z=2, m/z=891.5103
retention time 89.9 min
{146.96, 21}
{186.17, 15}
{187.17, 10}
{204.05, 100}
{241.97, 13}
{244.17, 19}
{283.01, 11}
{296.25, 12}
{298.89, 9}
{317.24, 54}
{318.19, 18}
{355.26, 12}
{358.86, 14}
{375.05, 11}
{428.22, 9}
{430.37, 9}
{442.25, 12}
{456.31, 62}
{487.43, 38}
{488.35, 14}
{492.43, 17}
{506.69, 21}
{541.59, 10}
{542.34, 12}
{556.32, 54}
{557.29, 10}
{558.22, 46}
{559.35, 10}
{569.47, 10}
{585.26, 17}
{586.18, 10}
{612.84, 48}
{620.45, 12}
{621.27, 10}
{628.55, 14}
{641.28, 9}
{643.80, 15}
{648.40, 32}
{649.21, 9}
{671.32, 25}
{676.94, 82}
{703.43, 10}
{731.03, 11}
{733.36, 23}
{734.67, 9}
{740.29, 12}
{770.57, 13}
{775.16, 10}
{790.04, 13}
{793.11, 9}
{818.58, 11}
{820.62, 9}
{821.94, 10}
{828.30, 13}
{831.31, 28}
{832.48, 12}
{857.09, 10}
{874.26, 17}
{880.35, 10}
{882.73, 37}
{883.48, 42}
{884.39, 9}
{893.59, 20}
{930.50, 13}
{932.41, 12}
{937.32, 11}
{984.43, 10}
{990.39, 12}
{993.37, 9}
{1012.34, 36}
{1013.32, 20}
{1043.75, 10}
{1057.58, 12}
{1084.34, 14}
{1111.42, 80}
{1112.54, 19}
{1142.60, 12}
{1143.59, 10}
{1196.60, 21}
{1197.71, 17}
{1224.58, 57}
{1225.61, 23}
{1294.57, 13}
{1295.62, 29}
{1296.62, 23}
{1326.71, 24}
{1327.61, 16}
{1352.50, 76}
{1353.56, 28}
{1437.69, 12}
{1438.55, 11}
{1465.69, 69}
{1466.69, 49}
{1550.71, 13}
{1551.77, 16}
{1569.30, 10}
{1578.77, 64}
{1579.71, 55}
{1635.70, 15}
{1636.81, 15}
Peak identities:
146.96	y1
204.05	y2
317.24	y3
430.37	y4
487.43	y5
558.22	y6
671.32	y7
770.57	y8
1326.71	y13
456.31	b4
585.26	b5
883.48	b8
1012.34	b9
1111.42	b10
556.32	b10^2
1224.58	b11
612.84	b11^2
1295.62	b12
648.40	b12^2
1352.50	b13
676.94	b13^2
1465.69	b14
1578.77	b15
1635.70	b16
428.22	a4
882.73	p-H2O^2
488.35	y5 isotope
559.35	y6 isotope
884.39	b8 isotope
1013.32	b9 isotope
1112.54	b10 isotope
1225.61	b11 isotope
1296.62	b12 isotope
1327.61	y13 isotope
1353.56	b13 isotope
1466.69	b14 isotope
1579.71	b15 isotope
1636.81	b16 isotope
Interpretation: RLADELGQEVIAGLIGK [confident]
Modifications: none
Mass error: +0.8 ppm
Share of listed intensity explained: 64%
Backbone bonds with an ion: 11 of 16
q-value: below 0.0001
Organism: Filifactor alocis
Neutral mass: 1781.006 Da

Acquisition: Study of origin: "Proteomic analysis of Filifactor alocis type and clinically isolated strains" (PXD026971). This sample is of Filifactor alocis origin. Sample details: material: cells; medium: fastidious anaerobe agar; time: 3 days; extract: tryptic digest (PreOmics iST). Protein digestion was performed with trypsin. Acquired on Orbitrap Fusion with HCD. Expect fragment mass errors of up to 0.5 m/z.